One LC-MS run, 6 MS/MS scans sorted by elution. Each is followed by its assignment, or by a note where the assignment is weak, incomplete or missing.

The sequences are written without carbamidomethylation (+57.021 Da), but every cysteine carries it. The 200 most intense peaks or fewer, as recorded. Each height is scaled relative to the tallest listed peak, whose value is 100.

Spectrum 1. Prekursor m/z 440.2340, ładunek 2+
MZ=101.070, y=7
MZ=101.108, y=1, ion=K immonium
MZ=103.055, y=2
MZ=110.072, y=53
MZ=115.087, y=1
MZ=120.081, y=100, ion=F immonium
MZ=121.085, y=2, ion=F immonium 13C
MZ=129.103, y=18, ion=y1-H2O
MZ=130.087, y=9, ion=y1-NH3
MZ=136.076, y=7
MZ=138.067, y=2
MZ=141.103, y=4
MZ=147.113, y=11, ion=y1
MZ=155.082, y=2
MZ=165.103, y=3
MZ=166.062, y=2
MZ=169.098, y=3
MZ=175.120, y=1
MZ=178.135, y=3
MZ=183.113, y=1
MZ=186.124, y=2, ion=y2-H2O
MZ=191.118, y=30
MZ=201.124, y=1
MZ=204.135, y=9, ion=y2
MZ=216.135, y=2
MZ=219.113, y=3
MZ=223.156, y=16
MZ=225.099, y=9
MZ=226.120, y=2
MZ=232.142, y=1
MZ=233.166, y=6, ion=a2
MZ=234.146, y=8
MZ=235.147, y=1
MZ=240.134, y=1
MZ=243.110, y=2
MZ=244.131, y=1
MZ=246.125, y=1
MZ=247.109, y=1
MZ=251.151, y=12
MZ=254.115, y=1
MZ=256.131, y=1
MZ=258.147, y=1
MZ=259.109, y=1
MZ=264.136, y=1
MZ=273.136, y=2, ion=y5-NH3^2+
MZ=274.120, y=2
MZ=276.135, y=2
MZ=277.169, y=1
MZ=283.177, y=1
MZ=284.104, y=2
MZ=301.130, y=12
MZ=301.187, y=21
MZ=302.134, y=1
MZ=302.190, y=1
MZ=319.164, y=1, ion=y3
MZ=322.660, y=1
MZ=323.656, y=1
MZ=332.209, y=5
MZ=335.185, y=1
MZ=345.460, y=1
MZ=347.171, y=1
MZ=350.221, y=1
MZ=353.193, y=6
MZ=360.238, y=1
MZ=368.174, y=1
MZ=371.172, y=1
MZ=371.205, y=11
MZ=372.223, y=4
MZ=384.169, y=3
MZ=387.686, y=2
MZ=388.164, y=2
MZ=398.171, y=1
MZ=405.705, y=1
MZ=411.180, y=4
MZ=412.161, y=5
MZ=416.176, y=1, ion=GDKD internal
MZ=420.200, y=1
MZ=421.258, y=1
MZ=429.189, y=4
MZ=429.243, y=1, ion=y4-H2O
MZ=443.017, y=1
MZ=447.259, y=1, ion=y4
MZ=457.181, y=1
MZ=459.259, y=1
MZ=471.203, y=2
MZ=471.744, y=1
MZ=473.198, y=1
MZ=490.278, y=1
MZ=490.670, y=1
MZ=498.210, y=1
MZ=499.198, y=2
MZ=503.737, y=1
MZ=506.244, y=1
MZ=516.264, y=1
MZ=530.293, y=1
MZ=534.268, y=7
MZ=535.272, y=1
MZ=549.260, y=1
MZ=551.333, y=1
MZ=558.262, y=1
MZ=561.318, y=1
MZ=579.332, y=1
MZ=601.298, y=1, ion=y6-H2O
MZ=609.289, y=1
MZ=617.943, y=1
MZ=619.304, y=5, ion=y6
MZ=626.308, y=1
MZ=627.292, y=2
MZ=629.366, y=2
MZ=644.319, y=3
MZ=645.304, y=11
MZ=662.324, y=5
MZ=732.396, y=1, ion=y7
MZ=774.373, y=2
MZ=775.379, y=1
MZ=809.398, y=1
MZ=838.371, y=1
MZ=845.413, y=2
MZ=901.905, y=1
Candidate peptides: {"FIGDKDGK": "more likely than not, 80%"}

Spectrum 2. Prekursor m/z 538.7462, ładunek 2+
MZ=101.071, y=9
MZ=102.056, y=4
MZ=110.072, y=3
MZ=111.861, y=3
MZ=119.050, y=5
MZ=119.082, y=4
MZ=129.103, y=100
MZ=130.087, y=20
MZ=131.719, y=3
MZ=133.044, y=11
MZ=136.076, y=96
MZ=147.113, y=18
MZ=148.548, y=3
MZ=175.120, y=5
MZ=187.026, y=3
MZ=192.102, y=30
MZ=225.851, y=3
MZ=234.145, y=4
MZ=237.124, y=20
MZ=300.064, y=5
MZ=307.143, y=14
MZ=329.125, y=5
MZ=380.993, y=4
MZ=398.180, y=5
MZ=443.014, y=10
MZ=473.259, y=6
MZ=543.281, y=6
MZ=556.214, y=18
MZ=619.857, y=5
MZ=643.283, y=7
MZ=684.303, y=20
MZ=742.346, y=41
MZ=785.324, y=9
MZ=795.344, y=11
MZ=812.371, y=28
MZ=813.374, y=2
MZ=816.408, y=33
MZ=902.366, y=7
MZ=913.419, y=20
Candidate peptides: unassigned

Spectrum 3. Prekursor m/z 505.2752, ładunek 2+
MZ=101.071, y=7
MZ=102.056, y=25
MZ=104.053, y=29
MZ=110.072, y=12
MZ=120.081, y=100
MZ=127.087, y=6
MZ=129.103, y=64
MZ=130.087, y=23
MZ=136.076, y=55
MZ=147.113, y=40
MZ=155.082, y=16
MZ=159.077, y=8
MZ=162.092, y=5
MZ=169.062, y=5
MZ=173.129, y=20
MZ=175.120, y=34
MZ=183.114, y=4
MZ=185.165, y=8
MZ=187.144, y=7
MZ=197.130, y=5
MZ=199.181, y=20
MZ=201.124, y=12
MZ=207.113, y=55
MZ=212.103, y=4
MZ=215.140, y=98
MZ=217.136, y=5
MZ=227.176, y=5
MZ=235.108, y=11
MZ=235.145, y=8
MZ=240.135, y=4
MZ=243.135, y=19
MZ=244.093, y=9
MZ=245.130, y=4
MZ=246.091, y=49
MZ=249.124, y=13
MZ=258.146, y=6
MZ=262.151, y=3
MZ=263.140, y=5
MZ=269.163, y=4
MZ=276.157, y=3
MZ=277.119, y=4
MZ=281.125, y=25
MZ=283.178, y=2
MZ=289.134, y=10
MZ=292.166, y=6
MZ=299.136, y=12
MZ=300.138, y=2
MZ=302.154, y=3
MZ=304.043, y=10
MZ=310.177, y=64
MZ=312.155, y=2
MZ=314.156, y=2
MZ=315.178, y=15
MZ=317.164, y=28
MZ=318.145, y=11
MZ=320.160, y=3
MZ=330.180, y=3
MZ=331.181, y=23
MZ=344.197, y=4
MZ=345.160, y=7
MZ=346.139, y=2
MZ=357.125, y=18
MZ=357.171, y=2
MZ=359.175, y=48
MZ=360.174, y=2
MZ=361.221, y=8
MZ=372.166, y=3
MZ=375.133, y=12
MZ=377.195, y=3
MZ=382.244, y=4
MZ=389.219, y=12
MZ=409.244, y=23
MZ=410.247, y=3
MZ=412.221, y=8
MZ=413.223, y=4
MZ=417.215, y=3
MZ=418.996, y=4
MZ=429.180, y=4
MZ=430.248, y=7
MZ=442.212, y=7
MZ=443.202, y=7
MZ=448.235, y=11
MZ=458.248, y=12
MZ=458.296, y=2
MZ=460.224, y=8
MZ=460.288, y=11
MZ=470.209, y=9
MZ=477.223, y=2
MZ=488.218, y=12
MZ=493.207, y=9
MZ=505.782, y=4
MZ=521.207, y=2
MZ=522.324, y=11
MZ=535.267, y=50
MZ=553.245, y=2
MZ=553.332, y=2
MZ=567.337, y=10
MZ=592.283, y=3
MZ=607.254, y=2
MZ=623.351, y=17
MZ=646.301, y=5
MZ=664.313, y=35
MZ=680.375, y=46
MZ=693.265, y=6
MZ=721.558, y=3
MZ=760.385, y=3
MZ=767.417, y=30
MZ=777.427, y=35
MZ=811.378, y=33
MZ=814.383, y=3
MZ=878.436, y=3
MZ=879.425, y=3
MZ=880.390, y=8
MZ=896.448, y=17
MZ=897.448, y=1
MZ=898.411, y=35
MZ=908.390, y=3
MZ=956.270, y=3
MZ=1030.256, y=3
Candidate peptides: no confident match
A peptide near this m/z would explain some peaks: LSFESAAMR (2+), giving y1 = 175.120, b2 = 201.124, y3 = 377.195, y4 = 448.235, y5 = 535.267, y6 = 664.313, y7 = 811.378, y8 = 898.411

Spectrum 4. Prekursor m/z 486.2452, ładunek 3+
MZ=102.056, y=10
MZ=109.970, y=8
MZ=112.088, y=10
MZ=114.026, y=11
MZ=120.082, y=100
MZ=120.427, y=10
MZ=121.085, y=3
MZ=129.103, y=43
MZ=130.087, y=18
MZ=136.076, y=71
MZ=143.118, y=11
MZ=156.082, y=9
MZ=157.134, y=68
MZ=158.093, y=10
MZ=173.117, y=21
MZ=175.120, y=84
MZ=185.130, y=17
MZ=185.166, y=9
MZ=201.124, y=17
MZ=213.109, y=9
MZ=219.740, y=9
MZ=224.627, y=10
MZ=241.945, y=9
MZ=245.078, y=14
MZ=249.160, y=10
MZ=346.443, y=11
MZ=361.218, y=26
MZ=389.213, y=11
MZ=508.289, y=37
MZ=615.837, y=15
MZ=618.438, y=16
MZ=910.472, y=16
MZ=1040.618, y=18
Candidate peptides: no reliable match

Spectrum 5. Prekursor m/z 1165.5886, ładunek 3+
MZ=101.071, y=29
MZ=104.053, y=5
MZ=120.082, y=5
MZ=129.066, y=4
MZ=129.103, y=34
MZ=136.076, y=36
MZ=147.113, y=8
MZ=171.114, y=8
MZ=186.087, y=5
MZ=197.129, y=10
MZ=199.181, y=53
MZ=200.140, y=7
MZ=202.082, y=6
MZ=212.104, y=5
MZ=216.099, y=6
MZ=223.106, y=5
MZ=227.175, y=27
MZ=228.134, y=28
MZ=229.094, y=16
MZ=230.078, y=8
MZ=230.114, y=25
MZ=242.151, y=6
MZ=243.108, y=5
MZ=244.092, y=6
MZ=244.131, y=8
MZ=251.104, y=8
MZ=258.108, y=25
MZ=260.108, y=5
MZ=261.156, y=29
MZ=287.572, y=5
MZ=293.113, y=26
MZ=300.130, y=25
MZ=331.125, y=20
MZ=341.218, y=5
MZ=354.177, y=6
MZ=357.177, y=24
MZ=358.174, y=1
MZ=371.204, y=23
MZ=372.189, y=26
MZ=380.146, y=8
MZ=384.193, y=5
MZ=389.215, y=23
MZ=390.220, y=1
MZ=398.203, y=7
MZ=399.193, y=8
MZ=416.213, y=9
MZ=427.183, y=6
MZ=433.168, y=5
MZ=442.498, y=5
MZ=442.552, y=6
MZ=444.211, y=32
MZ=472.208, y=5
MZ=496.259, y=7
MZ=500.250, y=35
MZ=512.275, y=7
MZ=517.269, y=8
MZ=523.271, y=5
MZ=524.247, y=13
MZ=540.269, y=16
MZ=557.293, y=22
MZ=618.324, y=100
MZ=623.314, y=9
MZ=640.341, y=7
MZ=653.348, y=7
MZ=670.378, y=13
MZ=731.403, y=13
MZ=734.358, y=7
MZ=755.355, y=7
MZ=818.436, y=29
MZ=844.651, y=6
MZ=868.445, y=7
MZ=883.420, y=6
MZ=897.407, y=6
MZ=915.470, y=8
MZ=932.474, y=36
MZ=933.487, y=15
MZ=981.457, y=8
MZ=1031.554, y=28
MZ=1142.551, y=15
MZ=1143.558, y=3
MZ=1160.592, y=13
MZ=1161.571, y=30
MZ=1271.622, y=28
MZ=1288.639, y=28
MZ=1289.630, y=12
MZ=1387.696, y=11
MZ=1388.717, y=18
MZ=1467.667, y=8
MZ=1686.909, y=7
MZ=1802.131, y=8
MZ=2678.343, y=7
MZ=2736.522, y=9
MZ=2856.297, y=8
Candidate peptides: no confident match

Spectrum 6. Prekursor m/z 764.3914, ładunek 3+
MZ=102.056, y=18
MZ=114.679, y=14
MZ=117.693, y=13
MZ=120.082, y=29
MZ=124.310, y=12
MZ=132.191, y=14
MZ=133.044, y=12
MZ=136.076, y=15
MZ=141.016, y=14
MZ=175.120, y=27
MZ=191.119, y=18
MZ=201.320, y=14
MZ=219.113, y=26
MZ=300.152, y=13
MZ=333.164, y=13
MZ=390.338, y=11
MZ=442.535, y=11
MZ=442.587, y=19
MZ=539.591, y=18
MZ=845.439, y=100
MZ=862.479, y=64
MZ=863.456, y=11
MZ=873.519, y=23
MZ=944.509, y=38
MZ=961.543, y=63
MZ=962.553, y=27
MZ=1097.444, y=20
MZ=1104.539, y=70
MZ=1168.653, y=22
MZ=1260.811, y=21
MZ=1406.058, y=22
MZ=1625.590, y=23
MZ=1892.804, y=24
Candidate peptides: not identified

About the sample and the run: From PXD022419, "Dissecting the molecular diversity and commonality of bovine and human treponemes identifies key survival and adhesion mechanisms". Experimental condition: organism: Treponema sp. T19; material: cell pellet. Proteins were proteolysed with trypsin. Analysis was carried out on Q Exactive.